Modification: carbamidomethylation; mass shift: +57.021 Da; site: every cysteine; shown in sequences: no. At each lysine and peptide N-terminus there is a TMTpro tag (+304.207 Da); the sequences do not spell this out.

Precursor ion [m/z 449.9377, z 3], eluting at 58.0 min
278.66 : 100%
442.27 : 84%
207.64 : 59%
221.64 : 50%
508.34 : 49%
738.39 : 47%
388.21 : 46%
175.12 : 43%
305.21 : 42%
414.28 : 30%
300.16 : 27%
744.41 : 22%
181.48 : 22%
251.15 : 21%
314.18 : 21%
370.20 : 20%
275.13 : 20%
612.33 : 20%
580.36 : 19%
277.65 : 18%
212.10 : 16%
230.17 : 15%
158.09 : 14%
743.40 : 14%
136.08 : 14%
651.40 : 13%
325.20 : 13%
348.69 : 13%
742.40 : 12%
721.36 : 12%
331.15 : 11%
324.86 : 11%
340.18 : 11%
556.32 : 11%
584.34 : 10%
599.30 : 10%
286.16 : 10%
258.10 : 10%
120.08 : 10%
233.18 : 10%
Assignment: HNANVGK 80%; alternatively none of these 20%
Measured neutral mass: 1346.791 Da
Annotation: 221.64 b1^2; 278.66 b2^2; 305.21 whole tag; 314.18 b3^2; 414.28 a1; 442.27 b1; 508.34 y2; 556.32 b2

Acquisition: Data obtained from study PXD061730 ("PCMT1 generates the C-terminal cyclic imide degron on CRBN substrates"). Species listed for the study: Homo sapiens and Mus musculus. Experimental condition: run type: fraction series; material: hippocampus; tmt channels: wild type and Crbn knockout mice (4 each); fraction: 10. Proteins were digested with trypsin. Acquisition details: instrument Orbitrap Eclipse, fragmentation HCD.